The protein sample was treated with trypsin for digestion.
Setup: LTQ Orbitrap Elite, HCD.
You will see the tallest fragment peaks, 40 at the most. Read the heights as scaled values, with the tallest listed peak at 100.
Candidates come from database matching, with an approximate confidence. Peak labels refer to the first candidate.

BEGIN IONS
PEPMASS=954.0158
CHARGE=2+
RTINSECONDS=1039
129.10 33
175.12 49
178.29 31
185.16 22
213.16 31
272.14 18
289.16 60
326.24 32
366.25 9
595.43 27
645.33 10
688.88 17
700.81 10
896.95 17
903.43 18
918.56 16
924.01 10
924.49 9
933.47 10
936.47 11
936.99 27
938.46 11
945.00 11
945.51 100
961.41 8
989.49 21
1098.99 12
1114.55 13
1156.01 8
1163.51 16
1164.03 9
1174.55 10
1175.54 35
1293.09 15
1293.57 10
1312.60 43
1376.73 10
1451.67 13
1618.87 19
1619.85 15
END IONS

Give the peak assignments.
m/z 175.12: y1
m/z 185.16: a2
m/z 213.16: b2
m/z 272.14: y2-17
m/z 289.16: y2
m/z 326.24: b3
m/z 595.43: b5
m/z 645.33: y5
m/z 688.88: b12(2+)
m/z 918.56: b8
m/z 945.51: p-17(2+)
m/z 989.49: y8
m/z 1175.54: y10
m/z 1312.60: y11
m/z 1451.67: y12-17
m/z 1618.87: b14

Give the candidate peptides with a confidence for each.
LVLIRHGESAWNLENR (confident)